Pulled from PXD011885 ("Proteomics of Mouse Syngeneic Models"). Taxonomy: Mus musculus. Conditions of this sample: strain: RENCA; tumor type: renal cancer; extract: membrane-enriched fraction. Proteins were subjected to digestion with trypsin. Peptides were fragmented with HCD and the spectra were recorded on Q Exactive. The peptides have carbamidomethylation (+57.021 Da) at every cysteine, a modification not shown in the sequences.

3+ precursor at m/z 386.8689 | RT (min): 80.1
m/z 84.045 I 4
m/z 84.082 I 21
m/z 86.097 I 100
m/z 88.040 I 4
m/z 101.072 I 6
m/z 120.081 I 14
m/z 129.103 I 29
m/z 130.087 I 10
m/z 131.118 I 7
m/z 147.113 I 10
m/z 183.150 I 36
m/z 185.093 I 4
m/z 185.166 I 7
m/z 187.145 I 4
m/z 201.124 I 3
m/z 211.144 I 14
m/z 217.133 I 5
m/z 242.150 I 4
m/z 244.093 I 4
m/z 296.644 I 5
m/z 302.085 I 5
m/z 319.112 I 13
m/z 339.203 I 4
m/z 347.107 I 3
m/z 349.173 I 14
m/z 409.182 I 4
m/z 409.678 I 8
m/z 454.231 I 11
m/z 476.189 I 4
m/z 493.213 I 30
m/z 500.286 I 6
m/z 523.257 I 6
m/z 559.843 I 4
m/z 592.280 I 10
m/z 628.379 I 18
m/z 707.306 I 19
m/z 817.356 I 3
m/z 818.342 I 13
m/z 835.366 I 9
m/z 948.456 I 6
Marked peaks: 84.045 [E-18 immonium] | 84.082 [K-17 immonium] | 86.097 [L/I immonium] | 88.040 [D immonium] | 129.103 [y1-18] | 130.087 [y1-17] | 147.113 [y1] | 201.124 [a2] | 349.173 [y9^3] | 523.257 [y9^2]
Possible identities:
#1 IDIDPEETVK (confidence 60%)
Observed mass: 1157.585 Da